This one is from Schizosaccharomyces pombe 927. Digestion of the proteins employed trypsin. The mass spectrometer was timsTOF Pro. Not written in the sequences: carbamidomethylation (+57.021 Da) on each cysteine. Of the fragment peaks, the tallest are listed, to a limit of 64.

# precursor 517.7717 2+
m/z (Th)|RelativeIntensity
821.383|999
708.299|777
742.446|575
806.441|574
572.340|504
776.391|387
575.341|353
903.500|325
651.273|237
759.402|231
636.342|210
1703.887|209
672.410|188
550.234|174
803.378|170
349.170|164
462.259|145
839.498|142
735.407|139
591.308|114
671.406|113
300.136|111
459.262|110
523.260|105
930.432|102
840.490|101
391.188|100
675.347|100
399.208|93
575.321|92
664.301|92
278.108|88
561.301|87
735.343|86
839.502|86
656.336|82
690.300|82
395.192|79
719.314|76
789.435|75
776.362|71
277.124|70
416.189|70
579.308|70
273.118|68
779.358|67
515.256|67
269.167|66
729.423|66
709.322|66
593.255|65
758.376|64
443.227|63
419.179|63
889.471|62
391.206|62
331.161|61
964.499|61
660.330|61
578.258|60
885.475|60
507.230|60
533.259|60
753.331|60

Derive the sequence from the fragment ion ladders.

The precursor m/z of 517.7717 at charge 2+ translates to a neutral mass of 1033.529 Da.

The y ions, taken from the C-terminus, build up from water plus a proton (19.018):
y(n) 395.192: +376.174 = an open gap
y(n) 523.260: +128.068 = Q
y(n) 636.342: +113.082 = L/I
y(n) 735.407: +99.065 = V
y(n) 806.441: +71.034 = A
y(n) 903.500: +97.059 = P
From: last y ion; to: whole peptide (MH+); difference: 131.04 = M

b ladder (N-terminus first), start = proton (1.007):
b(n) 300.136: +299.129 = an open gap
b(n) 399.208: +99.072 = V

These singly charged ions give only part of the sequence: MPAVLQ[376.174 Da]. Leu and Ile weigh the same, so both are written L.

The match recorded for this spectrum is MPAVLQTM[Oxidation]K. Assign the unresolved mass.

Gap 376.174 -> TM[Oxidation]K (376.178)
Calculated mass 1033.530 Da; observed 1033.529 Da.

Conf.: 0.99
Marked peaks: 742.446 y7-CH4SO+ | 806.441 y7+ | 572.340 y5-CH4SO+ | 903.500 y8+ | 636.342 y5+ | 839.498 y8-CH4SO+ | 735.407 y6+ | 671.406 y6-CH4SO+ | 300.136 b3+ | 523.260 y4+ | 399.208 b4+ | 395.192 y3+ | 277.124 y2-NH3+ | 885.475 y8-H2O+